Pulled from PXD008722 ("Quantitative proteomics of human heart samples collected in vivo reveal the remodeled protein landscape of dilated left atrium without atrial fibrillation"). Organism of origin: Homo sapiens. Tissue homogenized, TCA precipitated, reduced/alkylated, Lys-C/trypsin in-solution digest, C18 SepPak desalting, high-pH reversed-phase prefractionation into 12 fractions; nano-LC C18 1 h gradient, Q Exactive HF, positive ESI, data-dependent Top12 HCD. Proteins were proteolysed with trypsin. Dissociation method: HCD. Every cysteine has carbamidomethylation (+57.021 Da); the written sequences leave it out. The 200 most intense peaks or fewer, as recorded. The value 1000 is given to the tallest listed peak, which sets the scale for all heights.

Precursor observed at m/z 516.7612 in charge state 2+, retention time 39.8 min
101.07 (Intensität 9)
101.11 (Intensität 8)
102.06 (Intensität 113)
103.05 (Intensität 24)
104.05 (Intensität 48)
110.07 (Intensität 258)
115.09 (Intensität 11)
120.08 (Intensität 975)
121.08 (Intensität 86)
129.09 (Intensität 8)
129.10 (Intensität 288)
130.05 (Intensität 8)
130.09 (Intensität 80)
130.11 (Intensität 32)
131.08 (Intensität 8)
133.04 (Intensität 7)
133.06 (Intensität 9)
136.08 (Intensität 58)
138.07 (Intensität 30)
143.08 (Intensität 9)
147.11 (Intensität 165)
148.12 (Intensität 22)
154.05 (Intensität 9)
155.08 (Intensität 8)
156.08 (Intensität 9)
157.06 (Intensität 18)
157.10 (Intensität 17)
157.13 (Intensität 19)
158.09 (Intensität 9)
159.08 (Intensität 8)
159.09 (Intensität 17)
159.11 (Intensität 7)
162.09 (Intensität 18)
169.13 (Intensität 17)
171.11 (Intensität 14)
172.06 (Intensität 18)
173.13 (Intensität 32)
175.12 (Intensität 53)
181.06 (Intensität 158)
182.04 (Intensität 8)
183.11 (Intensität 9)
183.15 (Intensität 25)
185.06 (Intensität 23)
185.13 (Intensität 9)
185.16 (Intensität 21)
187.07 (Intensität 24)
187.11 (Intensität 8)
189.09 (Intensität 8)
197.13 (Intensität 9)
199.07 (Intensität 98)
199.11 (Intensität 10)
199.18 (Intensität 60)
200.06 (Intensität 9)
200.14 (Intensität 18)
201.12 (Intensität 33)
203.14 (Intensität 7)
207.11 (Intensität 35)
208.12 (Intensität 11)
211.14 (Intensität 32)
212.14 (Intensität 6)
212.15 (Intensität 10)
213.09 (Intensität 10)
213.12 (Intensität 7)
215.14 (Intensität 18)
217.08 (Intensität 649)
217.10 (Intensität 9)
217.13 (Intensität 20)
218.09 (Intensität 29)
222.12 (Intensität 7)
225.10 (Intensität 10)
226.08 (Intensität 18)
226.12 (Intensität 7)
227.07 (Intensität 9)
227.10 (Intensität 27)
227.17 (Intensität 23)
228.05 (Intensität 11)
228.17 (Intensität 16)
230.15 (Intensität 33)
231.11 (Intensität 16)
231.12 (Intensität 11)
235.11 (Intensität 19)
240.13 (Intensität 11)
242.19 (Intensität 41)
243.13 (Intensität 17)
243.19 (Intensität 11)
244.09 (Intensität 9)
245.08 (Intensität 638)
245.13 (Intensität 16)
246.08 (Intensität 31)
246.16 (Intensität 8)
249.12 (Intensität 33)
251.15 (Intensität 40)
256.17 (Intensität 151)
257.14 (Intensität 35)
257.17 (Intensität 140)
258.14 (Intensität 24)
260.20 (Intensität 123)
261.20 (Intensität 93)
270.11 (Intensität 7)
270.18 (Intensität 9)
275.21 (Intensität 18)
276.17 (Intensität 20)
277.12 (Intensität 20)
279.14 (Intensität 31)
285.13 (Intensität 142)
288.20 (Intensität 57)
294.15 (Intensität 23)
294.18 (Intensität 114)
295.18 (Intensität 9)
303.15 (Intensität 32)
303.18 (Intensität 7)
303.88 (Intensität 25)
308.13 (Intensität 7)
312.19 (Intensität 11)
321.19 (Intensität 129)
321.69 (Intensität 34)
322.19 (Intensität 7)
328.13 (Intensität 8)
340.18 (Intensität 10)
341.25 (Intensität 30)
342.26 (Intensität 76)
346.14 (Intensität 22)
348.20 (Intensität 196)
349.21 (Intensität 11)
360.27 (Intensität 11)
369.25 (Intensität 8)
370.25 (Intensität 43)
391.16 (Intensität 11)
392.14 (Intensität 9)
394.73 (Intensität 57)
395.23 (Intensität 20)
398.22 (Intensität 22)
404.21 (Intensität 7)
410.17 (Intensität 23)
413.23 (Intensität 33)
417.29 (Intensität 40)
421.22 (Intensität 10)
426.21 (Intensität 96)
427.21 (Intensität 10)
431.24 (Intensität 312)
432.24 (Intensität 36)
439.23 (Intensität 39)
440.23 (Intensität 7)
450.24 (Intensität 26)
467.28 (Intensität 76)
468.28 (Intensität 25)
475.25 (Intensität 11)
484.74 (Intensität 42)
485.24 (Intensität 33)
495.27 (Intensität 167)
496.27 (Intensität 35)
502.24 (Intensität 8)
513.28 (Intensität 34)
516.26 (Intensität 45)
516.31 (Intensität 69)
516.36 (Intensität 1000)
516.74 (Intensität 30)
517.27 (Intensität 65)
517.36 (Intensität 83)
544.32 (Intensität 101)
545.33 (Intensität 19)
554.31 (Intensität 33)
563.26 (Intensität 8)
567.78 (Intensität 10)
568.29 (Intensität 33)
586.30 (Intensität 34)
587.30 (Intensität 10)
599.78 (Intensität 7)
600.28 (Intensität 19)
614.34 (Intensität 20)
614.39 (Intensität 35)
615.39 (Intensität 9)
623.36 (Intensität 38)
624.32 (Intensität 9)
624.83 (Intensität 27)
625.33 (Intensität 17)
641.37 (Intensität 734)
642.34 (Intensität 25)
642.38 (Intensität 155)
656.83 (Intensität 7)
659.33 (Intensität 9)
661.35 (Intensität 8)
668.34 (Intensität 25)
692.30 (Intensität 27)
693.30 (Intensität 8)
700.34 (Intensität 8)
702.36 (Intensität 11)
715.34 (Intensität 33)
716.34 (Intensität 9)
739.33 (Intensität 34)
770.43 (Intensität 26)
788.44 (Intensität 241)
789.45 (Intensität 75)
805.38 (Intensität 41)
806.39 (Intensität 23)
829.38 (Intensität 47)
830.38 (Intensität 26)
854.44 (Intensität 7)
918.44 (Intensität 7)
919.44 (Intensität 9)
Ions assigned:
147.11 → y1 +K
294.18 → y2 +F
431.24 → y3 +H
544.32 → y4 +L
641.37 → y5 +P
321.19 → y5^2
788.44 → y6 +F
394.73 → y6^2
245.08 → b2 +DE
392.14 → b3 +F
739.33 → b6 +PLH
129.10 → y1-H2O
130.09 → y1-NH3
276.17 → y2-H2O
413.23 → y3-H2O
450.24 → y7-H2O^2
227.07 → b2-H2O
217.08 → a2
183.15 → internal-PL-CO
211.14 → internal-PL
217.13 → internal-FP-CO
245.13 → internal-FP
249.12 → internal-EF-CO
251.15 → internal-LH
257.14 → internal-HF-CO
277.12 → internal-EF
285.13 → internal-HF
348.20 → internal-PLH
398.22 → internal-LHF
495.27 → internal-FPLH
101.11 → imm(K)
102.06 → imm(E)
110.07 → imm(H)
120.08 → imm(F)
121.08 → imm(F)+i
130.11 → y1-H2O+i
148.12 → y1+i
212.15 → internal-PL+i
218.09 → a2+i
246.08 → b2+i
295.18 → y2+i
321.69 → y5^2+i
349.21 → internal-PLH+i
395.23 → y6^2+i
432.24 → y3+i
496.27 → internal-FPLH+i
545.33 → y4+i
642.38 → y5+i
789.45 → y6+i
Proposed sequence: DEFPLHFK
Match probability: 99%
PTMs: none
Monoisotopic mass: 1031.5076 Da
Mass error: +0.2 ppm
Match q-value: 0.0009
Protein's organism: Homo sapiens
Order not shown by the fragments: D1-E2